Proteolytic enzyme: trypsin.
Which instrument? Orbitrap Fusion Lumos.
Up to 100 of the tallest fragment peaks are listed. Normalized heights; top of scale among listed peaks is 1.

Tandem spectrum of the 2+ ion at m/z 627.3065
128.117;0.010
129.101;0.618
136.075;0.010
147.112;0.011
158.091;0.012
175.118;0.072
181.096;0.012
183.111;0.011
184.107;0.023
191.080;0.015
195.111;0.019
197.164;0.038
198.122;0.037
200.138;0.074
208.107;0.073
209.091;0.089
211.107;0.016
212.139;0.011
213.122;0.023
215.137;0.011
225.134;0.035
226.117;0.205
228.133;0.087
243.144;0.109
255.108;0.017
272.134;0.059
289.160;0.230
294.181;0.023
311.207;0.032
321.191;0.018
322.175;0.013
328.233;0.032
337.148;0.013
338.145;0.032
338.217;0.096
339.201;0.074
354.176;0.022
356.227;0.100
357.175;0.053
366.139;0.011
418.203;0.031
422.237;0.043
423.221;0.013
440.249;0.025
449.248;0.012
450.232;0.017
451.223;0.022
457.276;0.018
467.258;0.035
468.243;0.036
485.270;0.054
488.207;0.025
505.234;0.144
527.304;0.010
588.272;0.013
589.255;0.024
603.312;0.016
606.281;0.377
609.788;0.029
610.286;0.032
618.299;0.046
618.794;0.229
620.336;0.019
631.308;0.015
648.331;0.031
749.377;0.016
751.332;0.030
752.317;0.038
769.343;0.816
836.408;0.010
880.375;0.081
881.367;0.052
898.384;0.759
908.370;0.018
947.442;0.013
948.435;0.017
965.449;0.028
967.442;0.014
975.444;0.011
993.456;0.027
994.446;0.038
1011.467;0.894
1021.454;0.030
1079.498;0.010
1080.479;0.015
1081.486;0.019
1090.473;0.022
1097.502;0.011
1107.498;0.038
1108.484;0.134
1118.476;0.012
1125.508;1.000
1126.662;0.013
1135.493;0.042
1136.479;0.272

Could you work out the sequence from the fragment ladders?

For precursor m/z 627.3065 and charge 2+: neutral mass 1252.598 Da.

y series | from C-terminus | start H2O + H+ (19.018):
y1 175.118: +156.100 = R
y2 289.160: +114.042 = N
y3 418.203: +129.043 = E
y4 505.234: +87.031 = S
y5 606.281: +101.047 = T
y6 769.343: +163.062 = Y
y7 898.384: +129.041 = E
y8 1011.467: +113.083 = L/I
y9 1125.508: +114.041 = N
From the last y ion to the intact peptide (MH+): 128.10 = K

b series, read from the N-terminus, beginning at a proton (1.007):
b2 243.144: +242.137 = a mass that would fit E + L/I, or K + N
b3 356.227: +113.083 = L/I
b4 485.270: +129.043 = E
b5 648.331: +163.061 = Y
b6 749.377: +101.046 = T
b7 836.408: +87.031 = S
b8 965.449: +129.041 = E
b9 1079.498: +114.049 = N
From the end of the b ladder to the whole peptide (MH+, less water): 156.10 = R

The assignment is KNLEYTSENR, and calculation gives its mass as 1252.605 Da. Caveat: nothing in these steps tells L from I.

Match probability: 0.99
Annotation: 136.075 (imm Y); 158.091 (y1-NH3+); 175.118 (y1+); 200.138 (int. NL-CO); 225.134 (b2-H2O+); 226.117 (b2-NH3+); 228.133 (int. NL); 243.144 (b2+); 272.134 (y2-NH3+); 289.160 (y2+); 328.233 (a3+); 338.217 (b3-H2O+); 339.201 (b3-NH3+); 356.227 (b3+); 357.175 (int. NLE); 418.203 (y3+); 457.276 (a4+); 467.258 (b4-H2O+); 468.243 (b4-NH3+); 485.270 (b4+); 488.207 (y4-NH3+); 505.234 (y4+); 588.272 (y5-H2O+); 589.255 (y5-NH3+); 606.281 (y5+); 618.299 (prec-H2O++); 618.794 (prec-NH3++); 620.336 (a5+); 631.308 (b5-NH3+); 648.331 (b5+); 749.377 (b6+); 751.332 (y6-H2O+); 752.317 (y6-NH3+); 769.343 (y6+); 836.408 (b7+); 880.375 (y7-H2O+); 881.367 (y7-NH3+); 898.384 (y7+); 947.442 (b8-H2O+); 965.449 (b8+); 993.456 (y8-H2O+); 994.446 (y8-NH3+); 1011.467 (y8+); 1079.498 (b9+); 1107.498 (y9-H2O+); 1108.484 (y9-NH3+); 1125.508 (y9+)